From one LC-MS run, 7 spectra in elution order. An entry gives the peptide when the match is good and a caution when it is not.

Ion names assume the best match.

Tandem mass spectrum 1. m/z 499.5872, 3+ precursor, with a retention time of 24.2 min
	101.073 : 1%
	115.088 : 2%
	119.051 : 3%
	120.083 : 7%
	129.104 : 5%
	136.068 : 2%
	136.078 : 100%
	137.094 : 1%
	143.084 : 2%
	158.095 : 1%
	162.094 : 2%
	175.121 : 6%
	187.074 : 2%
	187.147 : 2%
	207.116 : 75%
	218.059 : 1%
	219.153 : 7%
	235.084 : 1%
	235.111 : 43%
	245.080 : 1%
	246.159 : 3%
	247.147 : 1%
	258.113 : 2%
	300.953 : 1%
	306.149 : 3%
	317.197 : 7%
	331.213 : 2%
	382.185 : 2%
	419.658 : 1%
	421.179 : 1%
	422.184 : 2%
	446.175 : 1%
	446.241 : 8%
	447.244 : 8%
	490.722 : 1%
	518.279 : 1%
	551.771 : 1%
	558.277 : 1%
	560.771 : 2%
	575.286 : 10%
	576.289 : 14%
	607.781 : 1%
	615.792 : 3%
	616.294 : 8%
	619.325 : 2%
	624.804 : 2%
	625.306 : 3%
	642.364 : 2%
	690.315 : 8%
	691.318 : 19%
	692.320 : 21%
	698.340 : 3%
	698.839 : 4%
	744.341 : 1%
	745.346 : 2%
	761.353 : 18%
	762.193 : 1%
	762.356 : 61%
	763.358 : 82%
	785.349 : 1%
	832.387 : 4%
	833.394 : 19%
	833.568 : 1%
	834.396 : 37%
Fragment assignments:
- y1 +R, 175.121
- y4 +NQT, 518.279
- y5 +T, 619.325
- y9 2+, 560.771
- y10 2+ +Q, 624.804
- y11 2+ +F, 698.340
- b2 +VF, 247.147
- y1-NH3, 158.095
- y9-H2O 2+, 551.771
- y10-H2O 2+, 615.792
- y10-NH3 2+, 616.294
- a2, 219.153
- imm(Q), 101.073
- imm(F), 120.083
- y10 2+ isotope, 625.306
- y11 2+ isotope, 698.839
Best candidate: VFQEDEKTNQTR with an M+2 precursor
Est. probability: 75%
Measured neutral mass: 1495.740 Da (M+2 peak)

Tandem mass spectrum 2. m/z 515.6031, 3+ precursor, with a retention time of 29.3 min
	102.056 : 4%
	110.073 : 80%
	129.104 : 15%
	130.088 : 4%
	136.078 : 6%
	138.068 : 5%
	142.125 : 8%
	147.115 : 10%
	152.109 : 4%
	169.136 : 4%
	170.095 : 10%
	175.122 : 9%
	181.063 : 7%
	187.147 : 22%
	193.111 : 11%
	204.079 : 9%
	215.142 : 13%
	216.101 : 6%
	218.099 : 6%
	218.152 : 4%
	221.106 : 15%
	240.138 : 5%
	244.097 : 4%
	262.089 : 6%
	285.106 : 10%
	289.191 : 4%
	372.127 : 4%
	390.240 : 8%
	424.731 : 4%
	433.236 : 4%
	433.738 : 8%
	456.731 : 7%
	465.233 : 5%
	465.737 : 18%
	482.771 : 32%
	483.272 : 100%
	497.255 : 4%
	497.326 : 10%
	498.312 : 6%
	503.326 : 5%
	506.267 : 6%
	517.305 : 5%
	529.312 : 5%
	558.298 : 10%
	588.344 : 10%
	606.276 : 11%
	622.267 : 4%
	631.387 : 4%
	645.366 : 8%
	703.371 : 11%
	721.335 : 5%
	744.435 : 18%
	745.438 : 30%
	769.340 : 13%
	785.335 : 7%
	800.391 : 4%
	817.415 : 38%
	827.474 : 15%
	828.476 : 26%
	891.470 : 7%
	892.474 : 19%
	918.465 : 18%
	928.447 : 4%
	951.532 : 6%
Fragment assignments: none made
Best candidate: unknown
Measured neutral mass: 1543.787 Da

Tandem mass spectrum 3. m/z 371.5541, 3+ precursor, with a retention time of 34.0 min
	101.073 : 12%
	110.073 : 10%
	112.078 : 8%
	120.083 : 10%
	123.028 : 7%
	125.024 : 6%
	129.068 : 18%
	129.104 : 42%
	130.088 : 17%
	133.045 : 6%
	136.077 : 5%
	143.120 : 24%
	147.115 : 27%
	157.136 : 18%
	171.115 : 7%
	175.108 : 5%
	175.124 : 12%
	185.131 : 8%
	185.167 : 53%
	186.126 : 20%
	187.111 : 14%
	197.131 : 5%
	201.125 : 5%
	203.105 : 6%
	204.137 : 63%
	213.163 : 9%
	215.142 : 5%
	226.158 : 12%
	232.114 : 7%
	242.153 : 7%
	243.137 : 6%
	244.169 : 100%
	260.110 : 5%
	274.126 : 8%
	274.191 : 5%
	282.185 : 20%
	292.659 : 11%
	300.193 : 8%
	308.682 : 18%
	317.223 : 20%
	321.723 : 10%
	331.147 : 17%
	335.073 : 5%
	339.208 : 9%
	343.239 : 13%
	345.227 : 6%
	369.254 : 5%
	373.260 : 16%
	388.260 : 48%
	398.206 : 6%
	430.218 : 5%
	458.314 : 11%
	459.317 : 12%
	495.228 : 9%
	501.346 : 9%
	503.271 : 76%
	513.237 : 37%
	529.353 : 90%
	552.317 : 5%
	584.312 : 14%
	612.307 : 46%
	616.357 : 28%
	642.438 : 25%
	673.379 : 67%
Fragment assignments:
- y1 +K, 147.115
- y2 +G, 204.137
- y3 +I, 317.223
- y4 +A, 388.260
- y5 +I, 501.346
- b4, 398.206
- b5 +D, 513.237
- b6 +V, 612.307
- y1-H2O, 129.104
- y1-NH3, 130.088
- y2-H2O, 186.126
- y2-NH3, 187.111
- y3-NH3, 300.193
- b5-H2O, 495.228
- a6, 584.312
- internal AIG, 242.153
Best candidate: [-18.0106]-ETGKDVIAIGK
Est. probability: 70%
Measured neutral mass: 1111.640 Da

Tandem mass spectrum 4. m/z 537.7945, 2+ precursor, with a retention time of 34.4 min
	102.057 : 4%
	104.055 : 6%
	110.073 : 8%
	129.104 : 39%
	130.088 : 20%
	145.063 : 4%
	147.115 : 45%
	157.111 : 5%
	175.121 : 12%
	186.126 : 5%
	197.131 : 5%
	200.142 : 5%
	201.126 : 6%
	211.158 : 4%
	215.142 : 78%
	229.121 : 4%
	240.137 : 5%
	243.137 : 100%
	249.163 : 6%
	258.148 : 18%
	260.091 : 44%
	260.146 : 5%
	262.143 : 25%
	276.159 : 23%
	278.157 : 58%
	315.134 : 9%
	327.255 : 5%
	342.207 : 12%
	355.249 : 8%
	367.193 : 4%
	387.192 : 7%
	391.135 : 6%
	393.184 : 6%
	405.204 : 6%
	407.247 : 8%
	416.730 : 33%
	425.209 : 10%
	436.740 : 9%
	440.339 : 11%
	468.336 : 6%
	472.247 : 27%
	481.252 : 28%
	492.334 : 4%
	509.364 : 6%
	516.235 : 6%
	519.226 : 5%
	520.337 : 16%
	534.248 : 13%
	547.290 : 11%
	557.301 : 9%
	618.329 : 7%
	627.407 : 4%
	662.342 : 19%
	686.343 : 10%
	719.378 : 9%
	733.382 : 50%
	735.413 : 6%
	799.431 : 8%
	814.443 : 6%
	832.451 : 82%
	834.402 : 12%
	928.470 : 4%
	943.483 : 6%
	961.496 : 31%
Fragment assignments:
- y1 +K, 147.115
- y2 +E, 276.159
- y3 +E, 405.204
- y4 +E, 534.248
- y5 +K, 662.342
- y6 +A, 733.382
- y6 2+, 367.193
- y7 +V, 832.451
- y7 2+, 416.730
- y8 +E, 961.496
- y8 2+, 481.252
- b2 +IE, 243.137
- b3 +V, 342.207
- b7, 799.431
- b8 +E, 928.470
- y1-H2O, 129.104
- y1-NH3, 130.088
- y2-H2O, 258.148
- y3-H2O, 387.192
- y4-H2O, 516.235
- y7-H2O, 814.443
- y8-H2O, 943.483
- y8-H2O 2+, 472.247
- a2, 215.142
- internal AK, 200.142
- internal EV-CO, 201.126
- internal EV, 229.121
- imm(E), 102.057
Best candidate: IEVAKEEEK
Est. probability: 99%
Mods: none; Theoretical neutral mass: 1073.5605 Da; Intensity explained: 65%; Species: Carnobacterium divergens; Measured neutral mass: 1073.574 Da

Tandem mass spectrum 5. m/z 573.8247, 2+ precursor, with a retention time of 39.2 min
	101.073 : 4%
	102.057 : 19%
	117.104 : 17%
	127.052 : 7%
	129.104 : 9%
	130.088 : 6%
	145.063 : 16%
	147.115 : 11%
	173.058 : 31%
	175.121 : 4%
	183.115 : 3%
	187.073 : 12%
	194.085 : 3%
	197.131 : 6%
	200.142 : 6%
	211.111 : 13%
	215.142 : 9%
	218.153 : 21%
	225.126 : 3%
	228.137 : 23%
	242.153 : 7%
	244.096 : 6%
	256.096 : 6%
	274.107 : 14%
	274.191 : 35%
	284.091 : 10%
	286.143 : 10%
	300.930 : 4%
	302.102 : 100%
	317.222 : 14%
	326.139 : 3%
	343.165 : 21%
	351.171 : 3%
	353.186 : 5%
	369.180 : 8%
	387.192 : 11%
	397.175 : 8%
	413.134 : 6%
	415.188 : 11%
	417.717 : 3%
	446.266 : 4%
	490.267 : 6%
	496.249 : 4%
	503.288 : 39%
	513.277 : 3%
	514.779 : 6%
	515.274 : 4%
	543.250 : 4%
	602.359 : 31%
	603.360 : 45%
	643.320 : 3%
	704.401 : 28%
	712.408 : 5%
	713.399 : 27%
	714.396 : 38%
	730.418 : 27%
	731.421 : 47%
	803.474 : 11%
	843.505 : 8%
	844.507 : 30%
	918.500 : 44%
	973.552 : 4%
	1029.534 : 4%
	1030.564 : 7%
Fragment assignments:
- y1 +R, 175.121
- y2 +V, 274.191
- y4 +TD, 490.267
- y6 +TI, 704.401
- y7 +V, 803.474
- y8 +D, 918.500
- b2 +VQ, 228.137
- b3 +D, 343.165
- y9-NH3, 1029.534
- y9-H2O 2+, 514.779
- y9-NH3 2+, 515.274
- b2-NH3, 211.111
- b3-NH3, 326.139
- a2, 200.142
- imm(Q), 101.073
Best candidate: VQDVTITDVR with an M+1 precursor
Est. probability: 99%
Mods: none; Theoretical neutral mass: 1144.6088 Da; Intensity explained: 23%; Species: Carnobacterium divergens; Measured neutral mass: 1145.635 Da (M+1 peak)

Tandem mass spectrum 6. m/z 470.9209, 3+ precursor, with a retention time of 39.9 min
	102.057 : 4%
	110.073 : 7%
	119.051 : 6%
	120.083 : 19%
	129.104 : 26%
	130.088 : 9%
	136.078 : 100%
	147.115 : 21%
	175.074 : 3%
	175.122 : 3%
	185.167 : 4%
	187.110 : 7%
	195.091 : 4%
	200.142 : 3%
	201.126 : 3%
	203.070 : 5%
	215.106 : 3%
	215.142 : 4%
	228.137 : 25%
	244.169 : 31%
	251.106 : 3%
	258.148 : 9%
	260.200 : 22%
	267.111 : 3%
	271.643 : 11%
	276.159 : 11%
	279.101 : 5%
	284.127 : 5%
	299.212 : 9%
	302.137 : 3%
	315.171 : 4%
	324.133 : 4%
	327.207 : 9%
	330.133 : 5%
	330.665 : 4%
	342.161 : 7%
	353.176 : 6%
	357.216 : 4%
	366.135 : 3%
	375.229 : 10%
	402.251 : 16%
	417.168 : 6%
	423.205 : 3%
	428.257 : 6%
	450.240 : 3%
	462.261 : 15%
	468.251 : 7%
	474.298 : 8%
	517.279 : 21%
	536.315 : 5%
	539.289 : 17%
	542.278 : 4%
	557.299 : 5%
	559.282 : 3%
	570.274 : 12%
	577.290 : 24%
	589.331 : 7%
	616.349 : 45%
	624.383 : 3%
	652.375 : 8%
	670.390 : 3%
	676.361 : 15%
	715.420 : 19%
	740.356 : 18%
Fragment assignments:
- y1 +K, 147.115
- y2 +E, 276.159
- y3 +V, 375.229
- y4 +S, 462.261
- y5 +D, 577.290
- y6 +Y, 740.356
- b5, 557.299
- b6 +L, 670.390
- y1-H2O, 129.104
- y1-NH3, 130.088
- y2-H2O, 258.148
- y3-H2O, 357.216
- y5-H2O, 559.282
- b4-H2O, 468.251
- b5-H2O, 539.289
- b6-H2O, 652.375
- a1, 102.057
- a2, 215.142
- internal DSV-H2O, 284.127
- internal DSV, 302.137
- internal KDA, 315.171
- internal YDS, 366.135
- internal IKDA, 428.257
- imm(Y), 136.078
Best candidate: EIKDALYDSVEK with an M+1 precursor
Est. probability: 99%
Mods: none; Theoretical neutral mass: 1408.7086 Da; Intensity explained: 46%; Species: Carnobacterium divergens; Measured neutral mass: 1409.741 Da (M+1 peak)

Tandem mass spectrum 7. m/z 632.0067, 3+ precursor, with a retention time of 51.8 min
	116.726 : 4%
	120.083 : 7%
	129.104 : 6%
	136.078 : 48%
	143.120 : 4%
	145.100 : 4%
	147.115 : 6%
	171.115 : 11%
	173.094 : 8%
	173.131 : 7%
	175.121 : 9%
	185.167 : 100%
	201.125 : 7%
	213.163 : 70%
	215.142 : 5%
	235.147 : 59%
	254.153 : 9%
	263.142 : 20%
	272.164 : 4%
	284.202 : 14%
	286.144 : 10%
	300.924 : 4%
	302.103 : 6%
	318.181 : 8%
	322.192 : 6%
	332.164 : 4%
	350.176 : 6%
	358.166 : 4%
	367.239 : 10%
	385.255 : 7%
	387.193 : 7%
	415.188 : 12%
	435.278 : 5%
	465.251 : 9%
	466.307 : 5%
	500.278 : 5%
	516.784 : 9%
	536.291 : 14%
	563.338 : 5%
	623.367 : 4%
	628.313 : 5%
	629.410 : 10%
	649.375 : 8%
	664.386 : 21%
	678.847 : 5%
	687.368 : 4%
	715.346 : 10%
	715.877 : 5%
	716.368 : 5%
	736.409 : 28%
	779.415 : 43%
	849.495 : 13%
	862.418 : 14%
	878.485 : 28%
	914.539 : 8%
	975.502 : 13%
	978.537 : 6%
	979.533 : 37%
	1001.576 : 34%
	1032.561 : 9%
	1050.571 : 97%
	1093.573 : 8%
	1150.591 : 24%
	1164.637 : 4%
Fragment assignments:
- y1 +K, 147.115
- y6, 628.313
- y7 +S, 715.346
- y8 +F, 862.418
- y9 +I, 975.502
- y13 2+, 687.368
- y14 2+ +G, 715.877
- b2 +VY, 263.142
- b3 +S, 350.176
- y1-H2O, 129.104
- y13-NH3 2+, 678.847
- b3-H2O, 332.164
- a2, 235.147
- imm(F), 120.083
- imm(Y), 136.078
Best candidate: VYSLGPTTVIFSGADTHK with an M+1 precursor
Est. probability: 99%
Mods: none; Theoretical neutral mass: 1891.9680 Da; Intensity explained: 22%; Species: Carnobacterium divergens; Measured neutral mass: 1892.998 Da (M+1 peak)

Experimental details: The sample: material: bacterial cells; medium: meat simulation medium; time: exponential growth phase. The digestion used trypsin. Fragmentation was carried out by HCD, with Q Exactive HF-X as the instrument.